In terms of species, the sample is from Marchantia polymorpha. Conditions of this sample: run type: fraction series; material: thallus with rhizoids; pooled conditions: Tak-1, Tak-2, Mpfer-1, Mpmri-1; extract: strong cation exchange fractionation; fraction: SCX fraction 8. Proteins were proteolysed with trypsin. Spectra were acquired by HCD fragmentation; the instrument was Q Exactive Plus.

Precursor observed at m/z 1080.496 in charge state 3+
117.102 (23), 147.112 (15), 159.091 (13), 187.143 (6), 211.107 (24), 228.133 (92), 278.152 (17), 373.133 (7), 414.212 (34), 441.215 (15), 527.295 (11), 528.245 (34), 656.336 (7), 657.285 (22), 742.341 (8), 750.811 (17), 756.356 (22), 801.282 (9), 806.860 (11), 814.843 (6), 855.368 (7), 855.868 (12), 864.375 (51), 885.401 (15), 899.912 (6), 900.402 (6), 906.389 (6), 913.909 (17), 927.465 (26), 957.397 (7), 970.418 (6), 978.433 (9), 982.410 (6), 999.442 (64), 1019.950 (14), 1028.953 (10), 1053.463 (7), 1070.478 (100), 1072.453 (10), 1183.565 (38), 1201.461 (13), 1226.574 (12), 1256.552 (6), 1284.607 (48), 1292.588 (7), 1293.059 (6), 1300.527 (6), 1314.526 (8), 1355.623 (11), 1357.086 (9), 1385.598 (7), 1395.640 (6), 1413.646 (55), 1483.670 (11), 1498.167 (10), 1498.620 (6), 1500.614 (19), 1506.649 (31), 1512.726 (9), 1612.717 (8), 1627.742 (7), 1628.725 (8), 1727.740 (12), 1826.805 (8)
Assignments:
* 147.112 = y1 +K
* 278.152 = y2 +M
* 441.215 = y3 +Y
* 528.245 = y4 +S
* 657.285 = y5 +E
* 756.356 = y6 +V
* 885.401 = y7 +E
* 999.442 = y8 +N
* 1070.478 = y9 +A
* 1183.565 = y10 +L
* 1284.607 = y11 +T
* 1413.646 = y12 +E
* 1512.726 = y13 +V
* 1627.742 = y14 +D
* 1357.086 = y23++
* 228.133 = b2 +VQ
* 414.212 = b3 +W
* 527.295 = b4 +L
* 656.336 = b5 +E
* 927.465 = b7 +DR
* 1226.574 = b10 +PSD
* 1355.623 = b11 +E
* 1483.670 = b12 +Q
* 742.341 = b12++
* 1612.717 = b13 +E
* 806.860 = b13++
* 1727.740 = b14 +D
* 864.375 = b14++
* 1826.805 = b15 +V
* 913.909 = b15++
* 978.433 = b16++ +E
* 1028.953 = b17++ +T
* 982.410 = y8-NH3
* 1395.640 = y12-H2O
* 1498.167 = y25-NH3++
* 211.107 = b2-NH3
* 855.368 = b14-H2O++
* 855.868 = b14-NH3++
* 1019.950 = b17-H2O++
* 373.133 = DEQ internal
* 159.091 = imm(W)
Candidate peptides:
- VQWLEDRPSDEQEDVETLANEVESYMK - secure
Theoretical neutral mass: 3238.4612 Da
Share of listed intensity explained: 80%
Bond coverage: 22 of 26
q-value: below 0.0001
Precursor neutral mass: 3238.466 Da
Order not shown by the fragments: V1-Q2, D6-R7, P8-D10